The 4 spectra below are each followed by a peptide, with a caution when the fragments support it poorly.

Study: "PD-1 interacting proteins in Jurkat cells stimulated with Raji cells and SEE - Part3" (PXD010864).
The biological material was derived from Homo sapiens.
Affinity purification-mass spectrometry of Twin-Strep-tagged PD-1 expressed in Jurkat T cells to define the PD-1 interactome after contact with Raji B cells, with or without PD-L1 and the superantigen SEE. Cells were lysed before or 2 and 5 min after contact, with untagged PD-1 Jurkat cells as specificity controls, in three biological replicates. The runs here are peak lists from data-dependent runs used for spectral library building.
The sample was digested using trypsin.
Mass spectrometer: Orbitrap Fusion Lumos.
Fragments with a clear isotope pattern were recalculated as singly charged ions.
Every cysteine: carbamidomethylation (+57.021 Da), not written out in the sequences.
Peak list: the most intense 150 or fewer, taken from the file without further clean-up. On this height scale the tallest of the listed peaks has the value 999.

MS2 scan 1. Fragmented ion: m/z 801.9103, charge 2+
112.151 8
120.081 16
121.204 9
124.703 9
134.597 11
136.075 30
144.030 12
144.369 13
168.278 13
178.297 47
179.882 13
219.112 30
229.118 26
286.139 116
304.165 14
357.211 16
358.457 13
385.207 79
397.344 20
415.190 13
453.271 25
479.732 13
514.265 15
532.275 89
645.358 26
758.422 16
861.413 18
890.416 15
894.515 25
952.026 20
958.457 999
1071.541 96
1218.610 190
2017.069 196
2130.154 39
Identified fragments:
861.413 → y(8)
958.457 → y(9) +P
479.732 → y(9)^2
1071.541 → y(10) +I
1218.610 → y(11) +F
229.118 → b(2) +DL
286.139 → b(3) +G
385.207 → b(4) +V
532.275 → b(5) +F
645.358 → b(6) +I
514.265 → b(5)-H2O
357.211 → a(4)
304.165 → internal GVF
120.081 → immonium F
Putative peptide: DLGVFIPAPMAQGMR (90%)
Calculated mass: 1601.8058 Da
Mass error: +0.2 ppm
Bond coverage: 6 of 14
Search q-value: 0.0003
Taxon: Homo sapiens
Order taken from the database: D1-L2, A8-R15

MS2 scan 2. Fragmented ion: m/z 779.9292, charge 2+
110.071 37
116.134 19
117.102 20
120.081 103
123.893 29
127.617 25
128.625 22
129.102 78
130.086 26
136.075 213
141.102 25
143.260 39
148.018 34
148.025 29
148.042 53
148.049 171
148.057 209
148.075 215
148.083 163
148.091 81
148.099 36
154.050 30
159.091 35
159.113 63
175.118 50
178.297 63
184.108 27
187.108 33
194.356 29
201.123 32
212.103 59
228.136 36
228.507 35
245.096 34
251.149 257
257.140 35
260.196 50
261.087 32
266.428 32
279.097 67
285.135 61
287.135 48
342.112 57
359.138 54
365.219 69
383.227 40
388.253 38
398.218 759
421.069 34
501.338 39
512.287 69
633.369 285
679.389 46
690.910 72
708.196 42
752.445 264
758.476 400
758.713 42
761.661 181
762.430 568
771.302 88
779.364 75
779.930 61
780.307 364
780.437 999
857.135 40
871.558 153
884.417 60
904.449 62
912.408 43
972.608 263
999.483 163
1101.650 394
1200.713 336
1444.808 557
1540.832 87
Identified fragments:
260.196 → y(2) +LK
388.253 → y(3) +Q
501.338 → y(4) +L
758.476 → y(7) +GTV
871.558 → y(8) +L
972.608 → y(9) +T
1101.650 → y(10) +E
1200.713 → y(11) +V
1444.808 → y(13) +PM[+15.9949]
212.103 → b(2) +NP
359.138 → b(3) +M[+15.9949]
129.102 → y(1)-H2O
130.086 → y(1)-NH3
342.112 → b(3)-NH3
184.108 → a(2)
779.930 → prec^2
Putative peptide: NPM[+15.9949]VETLGTVLQLK (99%)
Calculated mass: 1557.8436 Da
Mass error: +0.1 ppm
Bond coverage: 10 of 13
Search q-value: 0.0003
Taxon: Homo sapiens
Order taken from the database: G8-V10, L13-K14

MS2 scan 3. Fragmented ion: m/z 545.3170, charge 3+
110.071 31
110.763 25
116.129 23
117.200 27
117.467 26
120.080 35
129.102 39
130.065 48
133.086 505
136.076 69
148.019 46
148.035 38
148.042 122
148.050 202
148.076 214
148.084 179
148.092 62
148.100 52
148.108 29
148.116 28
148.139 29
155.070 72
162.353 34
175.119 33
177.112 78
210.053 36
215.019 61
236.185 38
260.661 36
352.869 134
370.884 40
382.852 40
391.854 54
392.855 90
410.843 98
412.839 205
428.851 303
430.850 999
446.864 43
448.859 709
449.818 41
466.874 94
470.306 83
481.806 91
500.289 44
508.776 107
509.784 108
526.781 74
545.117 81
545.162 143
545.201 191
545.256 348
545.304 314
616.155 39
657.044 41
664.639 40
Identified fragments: nothing assigned
Putative peptide: not identified

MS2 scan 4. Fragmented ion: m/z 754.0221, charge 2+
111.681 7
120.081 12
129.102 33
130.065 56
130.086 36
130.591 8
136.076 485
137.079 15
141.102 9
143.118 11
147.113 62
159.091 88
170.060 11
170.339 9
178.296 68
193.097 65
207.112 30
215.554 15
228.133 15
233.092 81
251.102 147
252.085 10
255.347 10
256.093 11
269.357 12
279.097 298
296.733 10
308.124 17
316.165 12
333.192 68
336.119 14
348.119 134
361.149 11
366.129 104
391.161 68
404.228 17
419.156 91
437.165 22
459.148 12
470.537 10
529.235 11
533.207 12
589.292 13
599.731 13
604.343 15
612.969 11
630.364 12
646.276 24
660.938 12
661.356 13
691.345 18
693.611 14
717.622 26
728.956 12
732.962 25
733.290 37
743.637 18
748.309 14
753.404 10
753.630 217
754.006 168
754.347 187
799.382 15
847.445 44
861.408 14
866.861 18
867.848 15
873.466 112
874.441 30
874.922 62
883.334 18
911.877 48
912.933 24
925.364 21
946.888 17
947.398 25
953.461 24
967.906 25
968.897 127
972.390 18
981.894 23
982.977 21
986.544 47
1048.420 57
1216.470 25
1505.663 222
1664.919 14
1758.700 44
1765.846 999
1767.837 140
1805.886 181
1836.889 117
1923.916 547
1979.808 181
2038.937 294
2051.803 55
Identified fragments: nothing assigned
Putative peptide: unidentified